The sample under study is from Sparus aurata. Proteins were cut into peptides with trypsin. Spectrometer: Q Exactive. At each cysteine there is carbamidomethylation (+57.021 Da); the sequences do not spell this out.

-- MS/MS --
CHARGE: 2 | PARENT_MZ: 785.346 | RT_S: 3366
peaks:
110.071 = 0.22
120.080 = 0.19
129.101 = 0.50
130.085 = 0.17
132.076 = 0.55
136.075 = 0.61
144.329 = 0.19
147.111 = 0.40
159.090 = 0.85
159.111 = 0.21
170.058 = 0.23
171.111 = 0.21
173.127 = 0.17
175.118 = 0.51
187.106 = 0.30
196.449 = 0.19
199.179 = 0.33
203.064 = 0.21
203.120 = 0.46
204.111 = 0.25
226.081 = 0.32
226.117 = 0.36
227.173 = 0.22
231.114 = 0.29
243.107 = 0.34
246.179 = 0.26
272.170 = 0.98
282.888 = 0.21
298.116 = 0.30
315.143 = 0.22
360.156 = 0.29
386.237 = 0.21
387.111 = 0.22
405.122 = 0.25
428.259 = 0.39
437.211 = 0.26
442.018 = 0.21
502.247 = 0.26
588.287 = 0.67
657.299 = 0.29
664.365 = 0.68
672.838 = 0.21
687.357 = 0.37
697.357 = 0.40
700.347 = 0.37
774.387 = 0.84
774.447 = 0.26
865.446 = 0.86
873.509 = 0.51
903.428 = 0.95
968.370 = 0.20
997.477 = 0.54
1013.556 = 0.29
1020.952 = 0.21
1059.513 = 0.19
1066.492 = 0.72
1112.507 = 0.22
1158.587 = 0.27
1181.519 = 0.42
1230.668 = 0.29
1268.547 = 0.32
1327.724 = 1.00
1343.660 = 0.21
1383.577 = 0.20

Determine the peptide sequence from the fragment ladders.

The precursor has m/z 785.346 and charge 2+, which gives a neutral mass of 1568.677 Da.

Reading the y ions from the C-terminus, with water plus a proton (19.018) as the start:
y1 175.118: +156.100 = R
y2 272.170: +97.052 = P
y? 428.259: +156.089 = possibly R, or G + V (order not shown)
y? 588.287: +160.028 = C(+57.02)
y? 687.357: +99.070 = V
y? 774.387: +87.030 = S
y? 903.428: +129.041 = E
y? 1066.492: +163.064 = Y
y? 1181.519: +115.027 = D
y? 1268.547: +87.028 = S
y? 1383.577: +115.030 = D
Step from the last y ion to MH+: 186.11 = possibly S + V (order not shown)

What the steps support is (186.11 Da)DSDYESVC(156.089 Da)PR; they leave the rest open.

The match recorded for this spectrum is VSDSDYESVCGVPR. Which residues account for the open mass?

186.11 Da is VS, whose residues add up to 186.100.
156.089 Da is GV, whose residues add up to 156.090.
The whole peptide comes to 1568.678 Da, against 1568.677 measured.

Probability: 99%
Fragment ions: [(175.118, "y1"), (272.170, "y2"), (428.259, "y4"), (588.287, "y5"), (687.357, "y6"), (774.387, "y7"), (903.428, "y8"), (1066.492, "y9"), (1181.519, "y10"), (1268.547, "y11"), (1383.577, "y12"), (187.106, "b2"), (159.111, "a2"), (405.122, "int. SDSD"), (136.075, "imm. Y")]